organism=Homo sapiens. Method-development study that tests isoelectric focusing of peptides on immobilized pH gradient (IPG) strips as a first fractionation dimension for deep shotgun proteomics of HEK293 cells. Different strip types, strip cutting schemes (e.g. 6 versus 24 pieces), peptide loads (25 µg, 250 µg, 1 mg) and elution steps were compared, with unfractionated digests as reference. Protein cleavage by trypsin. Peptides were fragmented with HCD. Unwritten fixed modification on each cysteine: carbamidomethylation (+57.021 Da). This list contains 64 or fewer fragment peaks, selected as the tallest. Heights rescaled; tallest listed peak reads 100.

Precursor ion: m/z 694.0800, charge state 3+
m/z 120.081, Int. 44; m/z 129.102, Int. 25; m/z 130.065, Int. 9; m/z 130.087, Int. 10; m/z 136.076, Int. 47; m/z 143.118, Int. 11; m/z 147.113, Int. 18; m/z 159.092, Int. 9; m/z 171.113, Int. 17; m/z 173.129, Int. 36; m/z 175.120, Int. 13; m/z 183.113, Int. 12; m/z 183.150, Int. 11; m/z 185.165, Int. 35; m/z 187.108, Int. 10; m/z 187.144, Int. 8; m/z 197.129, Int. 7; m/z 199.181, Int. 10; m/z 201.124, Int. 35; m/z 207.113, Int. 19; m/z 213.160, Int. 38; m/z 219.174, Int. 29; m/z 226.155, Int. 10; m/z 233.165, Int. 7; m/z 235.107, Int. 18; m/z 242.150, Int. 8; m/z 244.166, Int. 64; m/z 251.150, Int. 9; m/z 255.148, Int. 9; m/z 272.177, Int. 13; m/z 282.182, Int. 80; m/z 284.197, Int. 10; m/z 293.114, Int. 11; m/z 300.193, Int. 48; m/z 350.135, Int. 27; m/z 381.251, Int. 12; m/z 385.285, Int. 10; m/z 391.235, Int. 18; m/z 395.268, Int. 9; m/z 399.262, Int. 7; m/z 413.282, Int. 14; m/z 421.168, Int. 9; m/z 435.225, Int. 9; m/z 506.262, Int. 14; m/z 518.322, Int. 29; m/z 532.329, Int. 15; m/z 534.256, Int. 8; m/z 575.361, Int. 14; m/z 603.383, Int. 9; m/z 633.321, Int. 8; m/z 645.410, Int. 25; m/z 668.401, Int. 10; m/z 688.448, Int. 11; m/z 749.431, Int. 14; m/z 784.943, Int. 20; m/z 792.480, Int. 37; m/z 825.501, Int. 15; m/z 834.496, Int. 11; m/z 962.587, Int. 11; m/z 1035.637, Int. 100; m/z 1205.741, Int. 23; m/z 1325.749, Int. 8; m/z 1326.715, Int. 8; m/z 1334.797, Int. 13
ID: LSVLVAYEGLPLHLALFPK [near certain]
Formula: C102H162N22O24
Error: +2.4 ppm
Intensity explained: 79%
Labelled peaks:
147.113: y1
244.166: y2
391.235: y3
575.361: y5
688.448: y6
825.501: y7
1035.637: y9
518.322: y9^2+
1205.741: y11
603.383: y11^2+
1334.797: y12
749.431: y13^2+
784.943: y14^2+
201.124: b2
300.193: b3
413.282: b4
129.102: y1-H2O
130.087: y1-NH3
226.155: y2-H2O
183.113: b2-H2O
282.182: b3-H2O
395.268: b4-H2O
173.129: a2
385.285: a4
143.118: internal-VA-CO
171.113: internal-VA
185.165: internal-VL-CO
187.108: internal-SV
207.113: internal-AY-CO
213.160: internal-VL
235.107: internal-AY
251.150: internal-LH
284.197: internal-LVA
293.114: internal-YE
350.135: internal-YEG
381.251: internal-GLPL
399.262: internal-SVLV
532.329: internal-PLHLA
645.410: internal-PLHLAL
120.081: imm(F)
136.076: imm(Y)